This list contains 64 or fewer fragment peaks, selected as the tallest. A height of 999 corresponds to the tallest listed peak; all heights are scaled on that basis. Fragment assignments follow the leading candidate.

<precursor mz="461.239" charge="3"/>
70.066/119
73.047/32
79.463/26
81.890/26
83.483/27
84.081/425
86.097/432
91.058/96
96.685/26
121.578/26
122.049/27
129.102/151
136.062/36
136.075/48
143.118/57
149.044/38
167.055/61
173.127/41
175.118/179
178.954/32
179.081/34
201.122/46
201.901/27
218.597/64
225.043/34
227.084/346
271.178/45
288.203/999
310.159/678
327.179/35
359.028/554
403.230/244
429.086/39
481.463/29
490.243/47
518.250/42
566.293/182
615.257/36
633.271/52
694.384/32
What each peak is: 84.081: immonium K-NH3; 86.097: immonium L/I; 136.075: immonium Y; 175.118: y_1; 271.178: y_2-NH3; 288.203: y_2; 403.230: y_3; 490.243: b_8 2+; 566.293: y_4; 694.384: y_5
Putative IDs:
  DN(deam)SKLEKYN(deam)IR (95%)
Modifications: deamidation on N2 and deamidation on N9
Chemical formula: C59H96N16O22
Calculated monoisotopic mass: 1380.6885 Da
Matched intensity: 48%
Bond coverage: 5 of 10
Measured neutral mass: 1380.695 Da

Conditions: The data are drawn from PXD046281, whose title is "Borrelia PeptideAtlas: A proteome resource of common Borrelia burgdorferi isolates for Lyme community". Organism(s): Borreliella burgdorferi. Sample details: strain: B31-5A4; method: Q Exactive.